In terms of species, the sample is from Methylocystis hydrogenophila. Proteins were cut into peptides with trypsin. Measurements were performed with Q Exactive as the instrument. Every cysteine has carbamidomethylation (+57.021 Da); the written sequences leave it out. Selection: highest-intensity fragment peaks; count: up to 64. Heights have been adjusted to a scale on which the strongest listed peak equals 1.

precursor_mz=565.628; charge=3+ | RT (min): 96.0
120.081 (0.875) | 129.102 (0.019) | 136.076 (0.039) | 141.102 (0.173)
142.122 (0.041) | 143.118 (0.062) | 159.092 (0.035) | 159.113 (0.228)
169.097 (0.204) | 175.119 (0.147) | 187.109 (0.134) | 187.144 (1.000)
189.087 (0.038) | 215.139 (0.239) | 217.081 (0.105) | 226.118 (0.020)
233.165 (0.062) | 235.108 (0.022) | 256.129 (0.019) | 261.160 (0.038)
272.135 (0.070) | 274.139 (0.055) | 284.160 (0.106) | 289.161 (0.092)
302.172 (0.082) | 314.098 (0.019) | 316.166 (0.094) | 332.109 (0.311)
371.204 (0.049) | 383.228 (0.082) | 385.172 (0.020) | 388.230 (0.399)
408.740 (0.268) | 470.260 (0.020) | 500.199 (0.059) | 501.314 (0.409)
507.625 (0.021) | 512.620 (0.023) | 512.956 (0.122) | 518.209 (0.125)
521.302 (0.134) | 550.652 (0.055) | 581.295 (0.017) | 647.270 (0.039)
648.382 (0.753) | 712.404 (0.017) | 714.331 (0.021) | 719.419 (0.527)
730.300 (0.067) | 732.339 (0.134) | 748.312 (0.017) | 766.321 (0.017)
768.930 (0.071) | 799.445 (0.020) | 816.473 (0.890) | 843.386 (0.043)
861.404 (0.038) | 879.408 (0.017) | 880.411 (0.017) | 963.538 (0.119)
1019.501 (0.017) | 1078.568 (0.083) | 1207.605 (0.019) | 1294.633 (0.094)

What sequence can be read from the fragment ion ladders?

The neutral mass is 1693.862 Da for the 3+ precursor at m/z 565.628.

y-ion ladder, read starting at the C-terminus, from H2O plus a proton (19.018):
y1 175.119: +156.101 = R
y2 289.161: +114.042 = N
y3 388.230: +99.069 = V
y4 501.314: +113.084 = L/I
y5 648.382: +147.068 = F
y6 719.419: +71.037 = A
y7 816.473: +97.054 = P
y8 963.538: +147.065 = F
y9 1078.568: +115.030 = D
y10 1207.605: +129.037 = E
y11 1294.633: +87.028 = S
From the last y ion to the intact peptide (MH+): 400.24 = an unread stretch

b fragments, read from the N-terminus, starting with one proton (1.007):
b2 215.139: +214.132 = a gap, perhaps L/I + T
b3 302.172: +87.033 = S
b? 732.339: +430.167 = an unread stretch
b? 879.408: +147.069 = F

Given the precursor mass, the b ion at 302.172 and the y ion at 1294.633 break bonds that are 99.07 apart: V

Combined: <gap 214.132>SVSEDFPAFLVNR. These steps give only the mass of each gap. Mass does not tell L from I, so L stands for either.

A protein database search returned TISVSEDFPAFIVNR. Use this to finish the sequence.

TI weighs 214.132, for the gap of 214.132.
Its calculated mass is 1693.868 Da, and the precursor gives 1693.862.

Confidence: firm
Matched peaks:
| m/z | ion |
|---|---|
| 175.119 | y1 |
| 289.161 | y2 |
| 388.230 | y3 |
| 501.314 | y4 |
| 648.382 | y5 |
| 719.419 | y6 |
| 816.473 | y7 |
| 408.740 | y7++ |
| 963.538 | y8 |
| 1078.568 | y9 |
| 1207.605 | y10 |
| 1294.633 | y11 |
| 215.139 | b2 |
| 302.172 | b3 |
| 732.339 | b7 |
| 879.408 | b8 |
| 272.135 | y2-NH3 |
| 371.204 | y3-NH3 |
| 799.445 | y7-NH3 |
| 284.160 | b3-H2O |
| 383.228 | b4-H2O |
| 470.260 | b5-H2O |
| 714.331 | b7-H2O |
| 861.404 | b8-H2O |
| 187.144 | a2 |
| 141.102 | internal PA-CO |
| 159.113 | internal SV-CO |
| 169.097 | internal PA |
| 187.109 | internal SV |
| 189.087 | internal SE-CO |
| 217.081 | internal SE |
| 233.165 | internal FI-CO |
| 256.129 | internal SVS-H2O |
| 261.160 | internal FI |
| 274.139 | internal SVS |
| 314.098 | internal SED-H2O |
| 316.166 | internal FPA |
| 332.109 | internal SED |
| 120.081 | imm F |
| 880.411 | b8 isotope |